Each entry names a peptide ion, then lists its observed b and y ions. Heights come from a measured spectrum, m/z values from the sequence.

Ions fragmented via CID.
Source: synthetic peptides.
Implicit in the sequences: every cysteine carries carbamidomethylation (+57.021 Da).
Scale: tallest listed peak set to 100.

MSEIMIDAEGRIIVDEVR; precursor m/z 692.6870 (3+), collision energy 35
202.12 1 y3(2+)
219.08 5 b2
274.19 5 y2
309.17 1 y5(2+)
348.12 8 b3
403.23 8 y3
422.25 7 y7(2+)
461.21 19 b4
500.30 6 y8(2+)
518.26 13 y4
592.25 15 b5
593.33 17 y10(2+)
617.28 74 b11(2+)
617.33 74 y5
673.83 25 b12(2+)
686.36 26 y12(2+)
705.33 10 b6
730.37 29 b13(2+)
730.41 29 y6
742.91 42 y13(2+)
779.90 3 b14(2+)
808.43 100 y14(2+)
820.36 10 b7
837.42 13 b15(2+)
843.49 15 y7
864.97 50 y15(2+)
891.40 7 b8
901.94 17 b16(2+)
929.49 56 y16(2+)
951.47 12 b17(2+)
973.01 23 y17(2+)
999.59 5 y8
1020.44 3 b9
1056.62 1 y9
1077.46 2 b10
1185.66 1 y10
1233.56 1 b11
1256.70 3 y11
1346.64 3 b12
1673.82 1 b15

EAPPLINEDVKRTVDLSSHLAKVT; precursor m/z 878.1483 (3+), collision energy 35
266.18 1 y5(2+)
298.14 2 b3
347.23 11 y3
378.22 4 y7(2+)
395.19 2 b4
418.27 8 y4
478.28 3 y9(2+)
508.28 2 b5
531.35 6 y5
585.33 1 y11(2+)
621.36 6 b6
668.41 9 y6
681.87 19 b12(2+)
732.40 2 b13(2+)
755.44 11 y7
777.95 9 y14(2+)
827.49 40 y15(2+)
839.44 92 b15(2+)
842.47 26 y8
864.45 23 b8
885.00 4 y16(2+)
895.99 7 b16(2+)
939.50 8 b17(2+)
949.52 10 y17(2+)
955.56 44 y9
979.47 7 b9
1006.54 70 y18(2+)
1051.55 11 b19(2+)
1063.08 40 y19(2+)
1070.58 17 y10
1119.63 16 y20(2+)
1143.61 22 b21(2+)
1168.15 91 y21(2+)
1206.64 8 b11
1207.66 17 b22(2+)
1216.68 100 y22(2+)
1270.70 3 y12
1362.74 1 b12
1426.80 1 y13
1463.79 2 b13
1554.90 2 y14

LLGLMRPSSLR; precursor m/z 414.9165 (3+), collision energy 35
175.12 1 y1
227.18 8 b2
280.16 1 y5(2+)
284.20 1 b3
288.20 1 y2
342.71 1 b6(2+)
358.21 1 y6(2+)
375.24 1 y3
391.24 1 b7(2+)
397.28 1 b4
423.73 6 y7(2+)
434.76 1 b8(2+)
462.27 1 y4
478.27 1 b9(2+)
480.28 1 y8(2+)
508.79 100 y9(2+)
528.32 1 b5
559.32 1 y5
565.33 4 y10(2+)
684.42 1 b6
715.42 1 y6
955.54 1 b9

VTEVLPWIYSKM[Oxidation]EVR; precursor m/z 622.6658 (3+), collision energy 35
175.12 1 y1
201.12 24 b2
202.12 2 y3(2+)
274.19 8 y2
275.64 1 y4(2+)
330.17 12 b3
383.20 2 y6(2+)
403.23 1 y3
429.23 16 b4
464.73 6 y7(2+)
521.27 3 y8(2+)
542.32 34 b5
550.27 11 y4
614.31 7 y9(2+)
639.37 1 b6
662.84 93 y10(2+)
678.36 1 y5
719.38 77 y11(2+)
732.38 1 b12(2+)
765.39 2 y6
768.92 83 y12(2+)
796.91 5 b13(2+)
846.44 2 b14(2+)
883.96 100 y14(2+)
928.46 2 y7
938.53 1 b8
1041.54 1 y8
1101.60 1 b9
1188.63 1 b10
1227.62 1 y9
1316.72 1 b11
1324.67 1 y10
1592.80 1 b13

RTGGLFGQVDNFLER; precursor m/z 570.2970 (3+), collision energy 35
175.12 4 y1
209.13 1 y3(2+)
243.15 1 b5(2+)
258.16 1 b2
282.66 1 y4(2+)
304.16 16 y2
315.18 1 b3
316.68 1 b6(2+)
339.68 2 y5(2+)
345.19 6 b7(2+)
372.20 1 b4
397.20 4 y6(2+)
409.22 25 b8(2+)
417.25 17 y3
446.73 12 y7(2+)
458.75 100 b9(2+)
485.28 16 b5
510.76 5 y8(2+)
516.27 9 b10(2+)
539.27 9 y9(2+)
564.31 10 y4
573.29 1 b11(2+)
612.80 4 y10(2+)
632.35 27 b6
646.82 21 b12(2+)
669.35 1 y11(2+)
678.36 14 y5
689.37 9 b7
703.36 26 b13(2+)
726.37 1 y13(2+)
767.89 23 b14(2+)
793.38 76 y6
817.43 32 b8
892.45 22 y7
916.50 4 b9
1020.51 1 y8
1031.53 1 b10
1077.53 1 y9
1145.57 1 b11
1224.60 1 y10
1292.64 1 b12